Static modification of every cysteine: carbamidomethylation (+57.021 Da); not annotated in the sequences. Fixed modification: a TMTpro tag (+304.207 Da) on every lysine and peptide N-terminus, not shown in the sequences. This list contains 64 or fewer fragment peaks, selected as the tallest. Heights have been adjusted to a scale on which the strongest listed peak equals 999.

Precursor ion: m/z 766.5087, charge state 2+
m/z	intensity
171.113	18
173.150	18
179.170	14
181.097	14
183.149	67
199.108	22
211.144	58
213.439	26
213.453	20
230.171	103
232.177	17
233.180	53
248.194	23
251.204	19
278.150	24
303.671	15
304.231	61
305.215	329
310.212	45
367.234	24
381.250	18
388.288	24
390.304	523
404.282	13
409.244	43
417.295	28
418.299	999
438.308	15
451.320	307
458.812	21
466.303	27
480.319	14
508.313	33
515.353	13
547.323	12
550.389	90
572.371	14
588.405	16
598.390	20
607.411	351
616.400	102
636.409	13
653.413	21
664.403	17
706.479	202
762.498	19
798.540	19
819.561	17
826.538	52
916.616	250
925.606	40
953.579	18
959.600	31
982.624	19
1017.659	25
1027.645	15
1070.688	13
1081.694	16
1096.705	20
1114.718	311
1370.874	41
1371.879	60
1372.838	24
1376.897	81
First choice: IPTPIVGVK (confidence 0.99)
Mods: only the fixed ones
Elemental formula: C60[13C]14H128N12[15N]4O17
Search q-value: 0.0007
Observed mass: 1531.003 Da
Ion assignments: 451.320 (y1), 550.389 (y2), 607.411 (y3), 706.479 (y4), 819.561 (y5), 916.616 (y6), 458.812 (y6 2+), 1017.659 (y7), 1114.718 (y8), 418.299 (b1), 515.353 (b2), 616.400 (b3), 826.538 (b5), 925.606 (b6), 982.624 (b7), 1081.694 (b8), 1096.705 (y8-H2O), 598.390 (b3-H2O), 390.304 (a1), 588.405 (a3), 798.540 (a5), 171.113 (internal PT-CO), 181.097 (internal PT-H2O), 183.149 (internal PI-CO), 199.108 (internal PT), 211.144 (internal PI), 310.212 (internal PIV), 367.234 (internal PIVG), 409.244 (internal PTPI), 466.303 (internal PIVGV), 508.313 (internal PTPIV), 305.215 (intact tag)

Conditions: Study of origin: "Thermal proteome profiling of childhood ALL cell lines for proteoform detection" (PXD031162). Sample origin: Homo sapiens. Recorded for this sample: material: cells; health: childhood B cell precursor acute lymphoblastic leukemia; extract: soluble protein after heat treatment; fraction: 56. Peptides were generated by digestion with trypsin. Acquired on Q Exactive HF with HCD.